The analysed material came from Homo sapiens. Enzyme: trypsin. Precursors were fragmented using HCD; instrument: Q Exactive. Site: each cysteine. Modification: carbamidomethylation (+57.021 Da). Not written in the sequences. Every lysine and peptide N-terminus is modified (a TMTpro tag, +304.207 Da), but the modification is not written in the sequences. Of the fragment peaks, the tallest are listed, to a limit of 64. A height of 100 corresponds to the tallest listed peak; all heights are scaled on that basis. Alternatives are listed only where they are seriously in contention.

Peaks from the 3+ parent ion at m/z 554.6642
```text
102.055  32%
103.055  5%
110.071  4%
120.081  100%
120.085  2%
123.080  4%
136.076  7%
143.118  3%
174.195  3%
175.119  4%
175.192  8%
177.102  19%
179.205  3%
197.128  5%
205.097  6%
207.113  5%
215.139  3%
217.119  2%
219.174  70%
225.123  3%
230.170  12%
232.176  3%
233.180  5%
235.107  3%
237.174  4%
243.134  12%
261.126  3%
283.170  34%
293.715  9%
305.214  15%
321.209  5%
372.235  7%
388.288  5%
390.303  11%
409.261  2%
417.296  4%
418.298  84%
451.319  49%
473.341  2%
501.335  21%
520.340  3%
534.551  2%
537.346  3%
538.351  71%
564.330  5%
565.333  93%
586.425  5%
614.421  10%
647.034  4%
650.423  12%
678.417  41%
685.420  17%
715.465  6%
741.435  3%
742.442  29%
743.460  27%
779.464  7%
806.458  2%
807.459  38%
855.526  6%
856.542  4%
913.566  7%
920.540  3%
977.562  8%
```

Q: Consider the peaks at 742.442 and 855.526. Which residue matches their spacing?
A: The two peaks differ by 113.084; this matches leucine or isoleucine (L/I), residue mass 113.084.

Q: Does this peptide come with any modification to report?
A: Modified: yes (oxidation on M2).

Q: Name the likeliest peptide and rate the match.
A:
1. LM[+15.9949]LELGFSK 0.99

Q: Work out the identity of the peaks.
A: 102.055: immonium E, 120.081: immonium F, 177.102: int(GF-28), 205.097: int(GF), 207.113: int(FS-28), 215.139: int(LE-28), 225.123: int(LE-18), 235.107: int(FS), 243.134: int(LE), 261.126: int(M[+15.9949]L), 305.214: intact tag, 390.303: a1, 418.298: b1, 451.319: y1, 501.335: b2-64, 520.340: y2-18, 538.351: y2, 565.333: b2, 614.421: b3-64, 650.423: a3, 678.417: b3, 685.420: y3, 742.442: y4, 743.460: b4-64, 779.464: a4, 807.459: b4, 855.526: y5, 856.542: b5-64, 913.566: b6-64, 920.540: b5, 977.562: b6